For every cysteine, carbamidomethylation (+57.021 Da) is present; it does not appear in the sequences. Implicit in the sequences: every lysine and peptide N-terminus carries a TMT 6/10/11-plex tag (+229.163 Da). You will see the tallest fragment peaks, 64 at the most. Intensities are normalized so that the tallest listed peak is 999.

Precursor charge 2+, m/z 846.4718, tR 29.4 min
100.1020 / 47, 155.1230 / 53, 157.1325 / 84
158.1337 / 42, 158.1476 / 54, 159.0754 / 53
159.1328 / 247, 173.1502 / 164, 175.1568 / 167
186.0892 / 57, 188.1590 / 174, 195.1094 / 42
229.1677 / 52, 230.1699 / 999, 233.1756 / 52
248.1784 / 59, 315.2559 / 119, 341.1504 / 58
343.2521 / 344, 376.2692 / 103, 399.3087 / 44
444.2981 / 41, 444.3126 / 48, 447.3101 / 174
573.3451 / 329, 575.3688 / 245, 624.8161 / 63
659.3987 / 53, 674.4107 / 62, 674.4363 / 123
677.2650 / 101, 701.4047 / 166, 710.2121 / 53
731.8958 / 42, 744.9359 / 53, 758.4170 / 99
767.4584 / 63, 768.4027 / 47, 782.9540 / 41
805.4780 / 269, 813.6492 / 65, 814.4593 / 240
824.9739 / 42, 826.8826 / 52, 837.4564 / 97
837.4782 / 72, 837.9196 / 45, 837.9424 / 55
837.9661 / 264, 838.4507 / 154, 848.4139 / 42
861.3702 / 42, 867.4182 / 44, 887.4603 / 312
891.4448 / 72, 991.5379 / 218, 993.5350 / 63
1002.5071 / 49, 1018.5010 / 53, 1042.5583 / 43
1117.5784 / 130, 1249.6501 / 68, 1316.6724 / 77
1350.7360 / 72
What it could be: {"ITEQGEMVQAK": "99%"}
Precursor mass error: -2.3 ppm | Intensity explained: 56% | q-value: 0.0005 | Precursor neutral mass: 1690.929 Da | Residues the ladder does not order: none
Interpreted peaks: 230.1699 (whole tag), 315.2559 (a1), 343.2521 (b1), 376.2692 (y1), 444.2981 (b2), 447.3101 (y2), 573.3451 (b3), 575.3688 (y3), 624.8161 (y9++), 674.4363 (y4), 701.4047 (b4), 758.4170 (b5), 805.4780 (y5), 837.4782 (p-H2O++), 837.9661 (p-NH3++), 887.4603 (b6), 991.5379 (y7), 1018.5010 (b7), 1117.5784 (b8), 1316.6724 (b10)

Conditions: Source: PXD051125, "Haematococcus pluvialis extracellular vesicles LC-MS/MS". Sample conditions: organism: Haematococcus pluvialis; material: extracellular vesicles from culture medium; treatment: high light (350 µmol/m2/s) and sodium acetate (45 mM) stress; extract: exosome protein extraction kit, tryptic peptides; method: TMT labelling, HPLC fractionation, LC-MS/MS. Protein digestion was performed with trypsin.